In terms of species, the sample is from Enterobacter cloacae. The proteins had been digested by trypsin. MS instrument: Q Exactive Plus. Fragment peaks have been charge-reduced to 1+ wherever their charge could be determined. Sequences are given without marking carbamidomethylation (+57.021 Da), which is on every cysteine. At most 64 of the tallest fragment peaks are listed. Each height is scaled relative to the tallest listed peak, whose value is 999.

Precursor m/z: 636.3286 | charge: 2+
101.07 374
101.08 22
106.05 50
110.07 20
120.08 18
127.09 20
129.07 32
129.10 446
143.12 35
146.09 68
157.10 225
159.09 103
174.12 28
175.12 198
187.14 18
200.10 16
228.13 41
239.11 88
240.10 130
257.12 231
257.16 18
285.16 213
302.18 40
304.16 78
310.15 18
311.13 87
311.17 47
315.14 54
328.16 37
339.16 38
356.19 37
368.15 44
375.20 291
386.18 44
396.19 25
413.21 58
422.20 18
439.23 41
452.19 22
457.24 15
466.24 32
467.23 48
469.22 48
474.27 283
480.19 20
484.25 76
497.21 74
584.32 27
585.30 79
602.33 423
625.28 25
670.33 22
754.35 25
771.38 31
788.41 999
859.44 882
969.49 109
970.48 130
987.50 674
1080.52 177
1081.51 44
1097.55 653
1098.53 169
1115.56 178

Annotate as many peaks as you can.
m/z 175.12: y1 +R
m/z 304.16: y2 +E
m/z 375.20: y3 +A
m/z 474.27: y4 +V
m/z 602.33: y5 +Q
m/z 788.41: y6 +W
m/z 859.44: y7 +A
m/z 987.50: y8 +Q
m/z 1115.56: y9 +Q
m/z 157.10: b2 +GV
m/z 285.16: b3 +Q
m/z 413.21: b4 +Q
m/z 484.25: b5 +A
m/z 670.33: b6 +W
m/z 457.24: y4-NH3
m/z 584.32: y5-H2O
m/z 585.30: y5-NH3
m/z 771.38: y6-NH3
m/z 969.49: y8-H2O
m/z 970.48: y8-NH3
m/z 1098.53: y9-NH3
m/z 396.19: b4-NH3
m/z 466.24: b5-H2O
m/z 467.23: b5-NH3
m/z 129.10: a2
m/z 257.16: a3
m/z 200.10: internal QA
m/z 228.13: internal VQ
m/z 257.12: internal QQ
m/z 315.14: internal WQ
m/z 328.16: internal QQA
m/z 356.19: internal VQQ
m/z 386.18: internal QAW
m/z 101.07: immonium Q
m/z 159.09: immonium W

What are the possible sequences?
GVQQAWQVAER
Assignment confidence: 99%

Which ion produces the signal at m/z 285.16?
The peak at m/z 285.16 is the ion b3, which here means the first 3 residues (GVQ), charge 1+.